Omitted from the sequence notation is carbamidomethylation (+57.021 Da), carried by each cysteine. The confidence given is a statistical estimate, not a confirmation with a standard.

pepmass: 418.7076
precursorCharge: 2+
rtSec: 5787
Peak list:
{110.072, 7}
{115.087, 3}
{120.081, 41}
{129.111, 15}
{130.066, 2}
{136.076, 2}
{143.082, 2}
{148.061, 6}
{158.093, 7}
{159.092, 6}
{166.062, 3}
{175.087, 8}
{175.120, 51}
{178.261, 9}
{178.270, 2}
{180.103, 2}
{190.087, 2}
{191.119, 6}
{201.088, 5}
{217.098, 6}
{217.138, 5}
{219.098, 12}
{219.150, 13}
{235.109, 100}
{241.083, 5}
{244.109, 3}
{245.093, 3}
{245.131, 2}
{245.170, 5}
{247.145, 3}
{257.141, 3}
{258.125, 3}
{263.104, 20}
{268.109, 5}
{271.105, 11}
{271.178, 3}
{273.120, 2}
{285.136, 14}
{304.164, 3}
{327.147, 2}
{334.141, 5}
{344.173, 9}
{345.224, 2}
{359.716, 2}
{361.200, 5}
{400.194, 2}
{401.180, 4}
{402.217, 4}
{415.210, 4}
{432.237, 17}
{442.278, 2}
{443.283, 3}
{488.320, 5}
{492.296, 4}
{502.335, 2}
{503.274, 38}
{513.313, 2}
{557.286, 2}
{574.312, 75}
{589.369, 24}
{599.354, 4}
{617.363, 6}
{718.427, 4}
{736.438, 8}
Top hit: DFAAAWR
ID confidence: almost certain, 99%
Mods: none | Molecular formula: C39H53N11O10 | Precursor mass error: +3.5 ppm | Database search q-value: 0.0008 | Protein: Reductase protein (RHE_CH00295, Q2KDG9) | Location: 67-73 | Organism: Rhizobium etli | Order not shown by the fragments: D1-F2
Assigned peaks: 175.120: y1, 361.200: y2, 432.237: y3, 503.274: y4, 574.312: y5, 263.104: b2, 334.141: b3, 158.093: y1-NH3, 344.173: y2-NH3, 415.210: y3-NH3, 557.286: y5-NH3, 245.093: b2-H2O, 235.109: a2, 115.087: internal AA-CO, 143.082: internal AA, 258.125: internal AW, 120.081: immonium F, 159.092: immonium W

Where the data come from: Biological source: Rhizobium etli CFN 42. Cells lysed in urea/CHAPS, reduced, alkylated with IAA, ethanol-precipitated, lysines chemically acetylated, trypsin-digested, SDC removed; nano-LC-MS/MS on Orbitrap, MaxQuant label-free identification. Digestion protease: trypsin. The instrument in this experiment was LTQ; ions were fragmented by HCD.